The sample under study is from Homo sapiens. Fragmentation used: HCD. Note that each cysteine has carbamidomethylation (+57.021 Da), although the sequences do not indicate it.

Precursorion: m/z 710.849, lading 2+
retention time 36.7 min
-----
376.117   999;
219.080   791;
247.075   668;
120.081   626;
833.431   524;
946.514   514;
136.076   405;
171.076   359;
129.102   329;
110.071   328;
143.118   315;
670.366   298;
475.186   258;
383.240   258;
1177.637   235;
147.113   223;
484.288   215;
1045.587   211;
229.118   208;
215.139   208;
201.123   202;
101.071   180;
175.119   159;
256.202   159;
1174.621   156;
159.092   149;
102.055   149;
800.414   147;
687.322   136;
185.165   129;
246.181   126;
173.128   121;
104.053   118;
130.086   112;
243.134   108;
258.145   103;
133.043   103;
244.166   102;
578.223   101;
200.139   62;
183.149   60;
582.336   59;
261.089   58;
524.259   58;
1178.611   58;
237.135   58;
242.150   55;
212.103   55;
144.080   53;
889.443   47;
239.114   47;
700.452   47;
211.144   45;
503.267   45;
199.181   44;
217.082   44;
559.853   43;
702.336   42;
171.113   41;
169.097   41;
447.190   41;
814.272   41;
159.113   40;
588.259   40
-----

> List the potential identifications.
DMEVLYWTHVK
Certainty: high, 99%

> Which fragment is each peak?
ion	m/z
y1	147.113
y2	246.181
y3	383.240
y4	484.288
y5	670.366
y6	833.431
y7	946.514
y8	1045.587
y9	1174.621
b2	247.075
b3	376.117
b4	475.186
y1-18	129.102
y1-17	130.086
a2	219.080
a4	447.190
parent-17(2+)	702.336
int(EV-28)	201.123
int(EV)	229.118
int(HV)	237.135
int(TH)	239.114
int(ME)	261.089
int(WTHV)	524.259
int(YWTH)	588.259
Imm-E	102.055
Imm-M	104.053
Imm-H	110.071
Imm-Y	136.076
Imm-W	159.092

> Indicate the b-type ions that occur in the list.
b2, b3 and b4.